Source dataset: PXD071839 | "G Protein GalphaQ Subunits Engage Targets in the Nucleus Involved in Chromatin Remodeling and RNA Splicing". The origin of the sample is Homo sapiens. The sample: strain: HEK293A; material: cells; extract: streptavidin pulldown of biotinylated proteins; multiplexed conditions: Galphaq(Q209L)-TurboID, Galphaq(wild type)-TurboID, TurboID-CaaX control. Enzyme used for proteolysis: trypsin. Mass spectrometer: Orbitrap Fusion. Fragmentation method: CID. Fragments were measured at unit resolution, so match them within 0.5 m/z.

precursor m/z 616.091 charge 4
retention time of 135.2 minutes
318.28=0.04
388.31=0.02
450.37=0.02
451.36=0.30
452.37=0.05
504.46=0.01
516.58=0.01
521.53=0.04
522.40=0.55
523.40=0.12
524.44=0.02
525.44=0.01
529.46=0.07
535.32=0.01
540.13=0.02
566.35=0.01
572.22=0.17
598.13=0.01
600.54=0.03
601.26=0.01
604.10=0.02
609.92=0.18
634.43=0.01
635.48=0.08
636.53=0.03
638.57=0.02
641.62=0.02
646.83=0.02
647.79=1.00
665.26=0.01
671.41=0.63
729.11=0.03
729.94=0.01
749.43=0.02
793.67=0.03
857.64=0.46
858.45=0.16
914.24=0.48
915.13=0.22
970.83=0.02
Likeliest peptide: [TMTpro]-TLN[Deamidated]DMRQEYEQLIAK[TMTpro] [90%]
Theoretical neutral mass: 2460.3180 Da; Share of listed intensity explained: 54%; Bonds covered: 6 of 14; From protein: Keratin, type I cytoskeletal 9 (KRT9, P35527); Residues: 322-336; Taxon: Homo sapiens; Neutral mass: 2460.335 Da
What each peak is: b(8)²⁺ (647.79), y(2) (522.40), b(12)²⁺ (914.24), y(1) (451.36), y(2) iso1 (523.40), y(3) (635.48), y(1) iso1 (452.37), y(3)²⁺ (318.28), b(9)²⁺ (729.11), b(10)²⁺ (793.67), y(3) iso1 (636.53)